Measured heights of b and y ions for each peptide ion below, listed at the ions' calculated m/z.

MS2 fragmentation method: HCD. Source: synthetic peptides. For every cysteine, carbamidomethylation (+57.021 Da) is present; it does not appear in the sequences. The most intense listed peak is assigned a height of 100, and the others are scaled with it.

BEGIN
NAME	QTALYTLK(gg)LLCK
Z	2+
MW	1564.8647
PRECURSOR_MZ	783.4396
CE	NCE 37
147.113|34% y1
230.114|74% b2
301.151|39% b3
307.143|100% y2
414.235|9% b4
420.228|57% y3
533.312|70% y4
775.449|58% y5
888.534|33% y6
989.581|75% y7
1152.645|57% y8
1265.729|19% y9
1336.766|21% y10
END

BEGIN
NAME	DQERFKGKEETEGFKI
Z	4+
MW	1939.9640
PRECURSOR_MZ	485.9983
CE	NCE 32
132.102|100% y1
204.136|2% y3^2
232.647|8% y4^2
244.093|43% b2
260.197|65% y2
265.122|4% b4^2
347.692|6% y6^2
373.135|4% b3
402.704|2% b6^2
407.265|10% y3
412.213|2% y7^2
416.539|8% b10^3
431.214|4% b7^2
450.221|18% b11^3
464.287|67% y4
493.235|10% b12^3
495.262|16% b8^2
512.243|8% b13^3
523.619|12% y13^3
529.237|10% b4
559.783|10% b9^2
566.633|39% y14^3
569.293|14% y10^2
593.329|20% y5
603.964|22% b15^3
609.320|10% y15^3
624.304|18% b10^2
633.340|4% y11^2
674.828|14% b11^2
676.305|4% b5
694.377|8% y6
739.350|6% b12^2
767.860|39% b13^2
804.400|8% b6
823.420|2% y7
841.394|33% b14^2
861.421|2% b7
END

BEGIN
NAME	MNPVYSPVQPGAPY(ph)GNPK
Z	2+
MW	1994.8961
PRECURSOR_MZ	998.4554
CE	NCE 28
147.113|2% y1
244.166|4% y2
246.091|24% b2
343.143|15% b3
442.212|21% b4
605.275|11% b5
652.805|4% y12^2
692.307|11% b6
696.321|4% y13^2
755.312|36% y6
826.349|3% y7
875.914|29% y16^2
980.424|100% y9
1016.487|5% b9
1207.551|10% y11
1304.604|62% y12
1391.635|31% y13
1554.699|24% y14
END

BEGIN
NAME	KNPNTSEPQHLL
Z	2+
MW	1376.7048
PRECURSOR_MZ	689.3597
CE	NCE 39
132.102|3% y1
243.145|69% b2
245.186|14% y2
382.245|100% y3
454.241|6% b4
510.303|3% y4
555.289|3% b5
567.270|11% b10^2
568.291|3% y10^2
607.356|92% y5
642.321|3% b6
771.363|42% b7
823.431|11% y7
868.416|8% b8
924.479|14% y8
996.474|53% b9
1038.521|11% y9
1135.574|33% y10
END

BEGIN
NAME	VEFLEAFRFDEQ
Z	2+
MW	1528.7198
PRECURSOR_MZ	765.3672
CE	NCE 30
147.076|14% y1
229.118|100% b2
376.187|51% b3
694.315|20% y5
841.384|37% y6
912.421|70% y7
992.520|10% b8
1041.464|74% y8
1154.548|29% y9
1254.615|9% b10
1301.616|48% y10
1383.658|9% b11
END

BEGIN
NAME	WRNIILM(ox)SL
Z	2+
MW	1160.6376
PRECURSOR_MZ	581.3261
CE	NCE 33
132.102|24% y1
219.134|53% y2
285.661|3% b4^2
342.203|6% b5^2
343.188|6% b2
366.169|16% y3
398.745|5% b6^2
457.231|8% b3
479.253|3% y4
570.315|34% b4
683.399|95% b5
796.483|100% b6
943.518|39% b7
1030.550|8% b8
END

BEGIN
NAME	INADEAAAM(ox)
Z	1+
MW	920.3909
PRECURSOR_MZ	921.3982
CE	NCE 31
166.053|100% y1
228.134|50% b2
237.090|93% y2
299.171|52% b3
308.127|57% y3
379.165|50% y4
414.198|33% b4
508.207|19% y5
543.241|28% b5
614.278|44% b6
685.315|45% b7
END

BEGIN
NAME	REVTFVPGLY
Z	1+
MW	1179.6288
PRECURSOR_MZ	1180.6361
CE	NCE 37
182.081|16% y1
286.151|43% b2
295.165|32% y2
385.219|14% b3
449.239|95% y4
486.267|32% b4
548.308|18% y5
633.336|100% b5
732.404|54% b6
886.478|25% b8
999.562|18% b9
END

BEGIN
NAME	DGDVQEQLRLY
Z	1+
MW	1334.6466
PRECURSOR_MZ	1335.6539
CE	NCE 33
288.083|12% b3
295.165|2% y2
387.151|10% b4
451.266|7% y3
515.210|8% b5
564.350|7% y4
644.252|14% b6
692.409|28% y5
772.311|10% b7
821.452|5% y6
949.510|4% y7
1041.496|18% b9
1048.579|100% y8
1154.580|7% b10
1163.605|5% y9
1220.627|79% y10
END

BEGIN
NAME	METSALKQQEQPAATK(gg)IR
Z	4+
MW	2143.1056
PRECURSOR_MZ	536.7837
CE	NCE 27
175.119|7% y1
261.090|43% b2
288.203|19% y2
316.198|11% y4^2
351.716|7% y5^2
362.138|10% b3
435.761|61% y7^2
509.255|8% b9^2
520.207|7% b5
530.341|21% y3
573.777|17% b10^2
628.681|6% y16^3
631.389|54% y4
633.291|5% b6
637.806|37% b11^2
686.332|2% b12^2
702.426|100% y5
721.851|2% b13^2
756.418|7% y12^2
773.463|19% y6
812.960|4% y13^2
848.479|5% y14^2
870.516|74% y7
891.995|4% y15^2
998.574|5% y8
1017.503|4% b9
1146.546|7% b10
1274.604|4% b11
END

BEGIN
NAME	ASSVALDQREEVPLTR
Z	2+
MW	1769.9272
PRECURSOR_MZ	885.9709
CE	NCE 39
159.076|5% b2
175.119|49% y1
246.108|8% b3
276.167|8% y2
345.177|11% b4
389.251|2% y3
416.214|6% b5
486.303|43% y4
500.283|7% y8^2
529.298|2% b6
564.312|100% y9^2
585.372|28% y5
621.826|3% y10^2
643.323|2% b12^2
713.886|5% y12^2
714.414|12% y6
763.420|2% y13^2
806.936|2% y14^2
843.457|17% y7
928.485|4% b9
1057.527|5% b10
1186.570|34% b11
1285.638|16% b12
1382.691|2% b13
1495.775|2% b14
1596.823|2% b15
END

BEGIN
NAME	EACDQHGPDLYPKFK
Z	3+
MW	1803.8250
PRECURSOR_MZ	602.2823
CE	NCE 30
147.113|14% y1
201.087|6% b2
260.168|14% y4^2
294.181|27% y2
341.700|6% y5^2
398.242|2% y6^2
422.276|10% y3
504.282|2% y8^2
519.329|100% y4
532.792|6% y9^2
601.322|16% y10^2
665.351|6% y11^2
682.392|26% y5
722.865|34% y12^2
795.476|10% y6
802.880|36% y13^2
829.867|2% b14^2
838.398|10% y14^2
910.503|2% y7
1007.556|6% y8
1064.578|17% y9
END

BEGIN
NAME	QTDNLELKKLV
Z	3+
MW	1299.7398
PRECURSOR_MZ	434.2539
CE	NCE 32
118.086|85% y1
230.114|9% b2
231.170|48% y2
300.726|52% y5^2
359.265|100% y3
365.247|15% y6^2
421.789|48% y7^2
459.183|17% b4
478.811|33% y8^2
487.360|83% y4
535.796|6% b9^2
536.324|72% y9^2
586.848|11% y10^2
592.338|26% b10^2
600.444|81% y5
729.487|56% y6
842.571|7% y7
END

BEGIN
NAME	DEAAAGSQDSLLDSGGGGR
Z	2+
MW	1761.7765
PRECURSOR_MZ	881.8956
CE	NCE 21
175.119|4% y1
232.140|5% y2
245.077|13% b2
289.162|6% y3
316.114|44% b3
346.183|8% y4
387.151|57% b4
403.205|19% y5
458.188|50% b5
490.237|33% y6
515.210|18% b6
602.242|16% b7
605.264|56% y7
653.305|4% y14^2
688.824|31% y15^2
718.348|45% y8
724.342|48% y16^2
730.300|12% b8
759.861|42% y17^2
824.382|2% y18^2
831.432|17% y9
845.327|12% b9
918.464|25% y10
932.359|8% b10
1033.491|36% y11
1045.443|14% b11
1158.527|21% b12
1161.549|27% y12
1248.582|31% y13
1273.554|10% b13
1305.603|100% y14
1360.586|7% b14
1376.640|50% y15
1417.608|2% b15
1447.677|6% y16
1474.629|1% b16
1531.651|2% b17
END